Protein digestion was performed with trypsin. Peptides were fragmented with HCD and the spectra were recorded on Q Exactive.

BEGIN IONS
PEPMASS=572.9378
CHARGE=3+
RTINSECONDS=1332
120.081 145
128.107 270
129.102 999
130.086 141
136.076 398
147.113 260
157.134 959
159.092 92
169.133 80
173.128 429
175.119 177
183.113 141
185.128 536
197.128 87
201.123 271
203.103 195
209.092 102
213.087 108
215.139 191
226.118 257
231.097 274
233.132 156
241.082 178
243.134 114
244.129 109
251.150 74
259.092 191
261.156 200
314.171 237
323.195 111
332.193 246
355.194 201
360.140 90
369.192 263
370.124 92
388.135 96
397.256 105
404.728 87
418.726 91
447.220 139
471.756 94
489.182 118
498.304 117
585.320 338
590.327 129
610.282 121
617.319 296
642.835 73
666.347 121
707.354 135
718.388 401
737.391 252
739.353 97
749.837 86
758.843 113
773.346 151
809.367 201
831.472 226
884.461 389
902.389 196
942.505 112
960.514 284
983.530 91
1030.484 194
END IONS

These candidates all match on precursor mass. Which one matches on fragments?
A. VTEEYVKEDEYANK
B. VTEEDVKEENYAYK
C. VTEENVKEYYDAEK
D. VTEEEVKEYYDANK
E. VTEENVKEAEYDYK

D, sequence VTEEEVKEYYDANK. In terms of matched b and y ions, the counts are 6 for A, 4 for B, 4 for C, 11 for D and 4 for E.

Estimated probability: 0.99
Assigned peaks: 129.10 -> y(1)-H2O | 130.09 -> y(1)-NH3 | 136.08 -> imm. Y | 147.11 -> y(1) | 173.13 -> a(2) | 183.11 -> b(2)-H2O | 201.12 -> b(2) | 244.13 -> y(2)-NH3 | 261.16 -> y(2) | 332.19 -> y(3) | 360.14 -> int(TEE) | 370.12 -> int(EEE-H2O) | 388.14 -> int(EEE) | 447.22 -> y(4) | 489.18 -> int(TEEE) | 610.28 -> y(5) | 749.84 -> y(12)-H2O++ | 758.84 -> y(12)++ | 773.35 -> y(6) | 809.37 -> y(13)++ | 902.39 -> y(7) | 1030.48 -> y(8)
Likely also present: AIELGYTHLK [z=2] - 185.13 -> b(2) | 314.17 -> b(3) | 397.26 -> y(3) | 498.30 -> y(4) | 718.39 -> y(6) | 831.47 -> y(7) | 960.51 -> y(8)